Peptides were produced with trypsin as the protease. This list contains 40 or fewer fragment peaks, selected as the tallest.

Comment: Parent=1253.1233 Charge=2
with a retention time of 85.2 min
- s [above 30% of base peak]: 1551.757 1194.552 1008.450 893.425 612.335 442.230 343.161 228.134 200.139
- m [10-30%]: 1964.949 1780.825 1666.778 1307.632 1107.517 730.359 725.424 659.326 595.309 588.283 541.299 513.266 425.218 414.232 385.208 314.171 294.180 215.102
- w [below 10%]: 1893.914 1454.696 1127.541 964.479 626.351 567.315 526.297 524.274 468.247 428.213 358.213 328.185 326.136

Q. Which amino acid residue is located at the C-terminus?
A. Lysine, written K.

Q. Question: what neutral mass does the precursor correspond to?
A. 2504.232 Da. Working: subtract the proton mass 1.00728 from the m/z, then multiply by 2.

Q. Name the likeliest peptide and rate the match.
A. NIDVVAINDPFISVDYAAYMFK, probability 0.99

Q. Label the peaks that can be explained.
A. 200.139 a2, 215.102 internal DV, 228.134 b2, 294.180 y2, 314.171 internal DVV, 326.136 b3-NH3, 328.185 internal IDV, 343.161 b3, 358.213 internal PFI, 385.208 internal DVVA, 414.232 a4, 425.218 y3, 442.230 b4, 524.274 b5-NH3, 541.299 b5, 588.283 y4, 595.309 b6-NH3, 612.335 b6, 659.326 y5, 725.424 b7, 730.359 y6, 893.425 y7, 1008.450 y8, 1107.517 y9, 1194.552 y10, 1307.632 y11, 1454.696 y12, 1551.757 y13, 1666.778 y14, 1780.825 y15, 1893.914 y16, 1964.949 y17

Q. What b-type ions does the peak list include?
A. b2, b3, b4, b5, b6 and b7.

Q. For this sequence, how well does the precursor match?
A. A theoretical m/z of 1253.1222 puts the error at +0.9 ppm.

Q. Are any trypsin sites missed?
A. No missed cleavages.